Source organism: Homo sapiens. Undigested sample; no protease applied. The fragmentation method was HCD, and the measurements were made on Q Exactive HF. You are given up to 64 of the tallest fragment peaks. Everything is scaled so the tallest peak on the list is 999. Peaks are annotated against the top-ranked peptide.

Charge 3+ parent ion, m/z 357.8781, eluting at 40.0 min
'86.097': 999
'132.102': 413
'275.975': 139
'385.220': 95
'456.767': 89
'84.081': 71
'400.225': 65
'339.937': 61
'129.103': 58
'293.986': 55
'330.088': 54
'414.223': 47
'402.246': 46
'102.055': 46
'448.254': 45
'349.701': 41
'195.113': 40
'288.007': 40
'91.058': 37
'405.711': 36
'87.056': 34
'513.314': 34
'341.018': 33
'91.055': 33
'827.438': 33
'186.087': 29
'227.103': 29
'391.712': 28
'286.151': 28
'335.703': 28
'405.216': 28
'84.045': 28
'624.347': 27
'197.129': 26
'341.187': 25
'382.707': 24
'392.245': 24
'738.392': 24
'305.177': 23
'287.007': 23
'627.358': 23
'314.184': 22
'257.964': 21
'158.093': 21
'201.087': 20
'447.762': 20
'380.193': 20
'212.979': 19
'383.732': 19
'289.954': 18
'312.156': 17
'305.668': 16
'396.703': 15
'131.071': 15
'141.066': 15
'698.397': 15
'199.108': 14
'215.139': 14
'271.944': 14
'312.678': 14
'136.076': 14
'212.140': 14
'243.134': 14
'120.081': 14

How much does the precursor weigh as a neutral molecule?
Computed: 1070.612 Da. Method: (m/z − 1.00728) × 3.

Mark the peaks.
132.102 y1, 286.151 b2, 385.220 b3, 513.314 b4, 627.358 b5, 314.184 b5 2+, 698.397 b6, 349.701 b6 2+, 827.438 b7, 414.223 b7 2+, 305.177 b5-H2O 2+, 305.668 b5-NH3 2+, 341.187 b6-NH3 2+, 405.216 b7-H2O 2+, 405.711 b7-NH3 2+, 158.093 NA-CO internal, 186.087 NA internal, 201.087 AE internal, 215.139 EI-CO internal, 243.134 EI internal, 84.045 imm E-H2O, 84.081 imm K-NH3, 86.097 imm L/I, 87.056 imm N, 102.055 imm E

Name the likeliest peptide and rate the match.
REVKNAEIL
Confidence: 99%

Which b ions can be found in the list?
b2, b3, b4, b5, b6 and b7.

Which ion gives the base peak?
The annotation at m/z 86.097 is imm L/I, which stands for the immonium ion of leucine or isoleucine.

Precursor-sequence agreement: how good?
The computed m/z is 357.8767; the error is therefore +3.8 ppm.

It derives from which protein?
Kinesin-like protein KIF15 (KIF15, Q9NS87), residues 1184 to 1192.